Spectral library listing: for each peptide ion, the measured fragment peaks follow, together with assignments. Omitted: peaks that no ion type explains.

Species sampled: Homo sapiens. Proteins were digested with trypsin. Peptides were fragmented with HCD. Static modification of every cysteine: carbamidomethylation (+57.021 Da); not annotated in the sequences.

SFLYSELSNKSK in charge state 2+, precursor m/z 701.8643
'120.0808','13' immonium F
'129.1024','26' y_1-H2O
'130.0864','8' y_1-NH3
'136.0757','26' immonium Y
'147.1127','14' y_1
'207.1128','91' a_2
'234.1451','8' y_2
'235.1077','100' b_2
'243.1452','4' internal NK
'249.1600','16' internal LY-CO
'277.1552','4' internal LY
'330.1763','5' internal SNK
'348.1921','35' b_3
'362.2404','7' y_3
'417.2083','2' internal SNKS
'446.7399','4' y_8^2
'476.2852','9' y_4
'511.2531','2' b_4
'528.2725','12' y_9^2
'563.3152','19' y_5
'584.8124','11' y_10^2
'676.3990','15' y_6
'805.4405','15' y_7
'874.4590','4' y_8-H2O
'875.4487','4' y_8-NH3
'892.4742','58' y_8
'1038.5060','6' y_9-NH3
'1055.5371','49' y_9
'1168.6229','18' y_10
Confidence: 99%

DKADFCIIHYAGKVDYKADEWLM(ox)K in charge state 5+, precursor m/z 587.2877
'120.0801','19' immonium F
'129.1016','100' y_1-H2O
'130.0855','12' y_1-NH3
'133.0424','7' immonium C(cam)
'136.0750','13' immonium Y
'147.1121','22' y_1
'159.0909','9' immonium W
'226.1175','10' b_2-H2O
'230.1487','8' y_2-CH4SO
'244.1278','8' b_2
'294.1470','12' y_2
'297.1541','5' y_4^2
'315.1643','7' b_3
'343.2324','5' y_3-CH4SO
'407.2304','7' y_3
'430.1904','8' b_4
'577.2612','5' b_5
'593.3087','5' y_4
'600.2878','6' y_9^2
'657.3170','10' y_16^3
'657.8005','6' y_10^2
'722.3510','5' y_5
'737.2880','6' b_6
'835.4114','5' y_14^2
'844.4146','9' y_7-CH4SO
'850.3723','5' b_7
'908.4166','10' y_7
'985.4717','5' y_16^2
Confidence: 99%